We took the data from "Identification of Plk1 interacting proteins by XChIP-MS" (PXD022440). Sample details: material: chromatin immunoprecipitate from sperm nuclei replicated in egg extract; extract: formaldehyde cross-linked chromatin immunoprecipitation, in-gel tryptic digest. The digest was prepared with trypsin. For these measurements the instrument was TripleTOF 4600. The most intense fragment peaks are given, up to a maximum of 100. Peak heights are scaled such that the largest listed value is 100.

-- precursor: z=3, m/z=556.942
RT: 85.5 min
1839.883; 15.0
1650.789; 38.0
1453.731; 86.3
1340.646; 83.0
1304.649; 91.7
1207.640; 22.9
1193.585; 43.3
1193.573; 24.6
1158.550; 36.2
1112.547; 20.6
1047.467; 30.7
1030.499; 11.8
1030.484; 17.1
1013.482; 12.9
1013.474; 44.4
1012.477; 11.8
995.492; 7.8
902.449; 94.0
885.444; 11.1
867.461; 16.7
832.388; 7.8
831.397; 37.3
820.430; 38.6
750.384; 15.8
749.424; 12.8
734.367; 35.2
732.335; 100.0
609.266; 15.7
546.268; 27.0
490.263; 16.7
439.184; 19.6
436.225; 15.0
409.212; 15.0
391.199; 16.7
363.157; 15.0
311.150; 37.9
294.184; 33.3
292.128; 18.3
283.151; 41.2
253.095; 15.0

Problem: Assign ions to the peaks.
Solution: 294.184 is y2 +FK, 409.212 is y3 +D, 546.268 is y4 +H, 732.335 is y6 +GE, 831.397 is y7 +V, 902.449 is y8 +A, 1030.499 is y9 +Q, 1193.573 is y10 +Y, 1340.646 is y11 +F, 1453.731 is y12 +I, 391.199 is y3-H2O, 1012.477 is y9-H2O, 1013.474 is y9-NH3, 253.095 is internal-HD, 1013.482 is y9-H2O isotope

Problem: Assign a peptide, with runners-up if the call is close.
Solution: NTIFYQAVGEHDFK
Estimated probability: 99%

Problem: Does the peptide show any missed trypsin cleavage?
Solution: Zero.

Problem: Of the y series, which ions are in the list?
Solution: y2, y3, y4, y6, y7, y8, y9, y10, y11 and y12.

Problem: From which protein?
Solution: Vitellogenin-A2 (P18709), residues 1015 to 1028; the same sequence is also encoded elsewhere (other genes: 1).

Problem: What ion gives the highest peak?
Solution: That's y6 at m/z 732.335, in other words the last 6 residues (GEHDFK), charge 1+.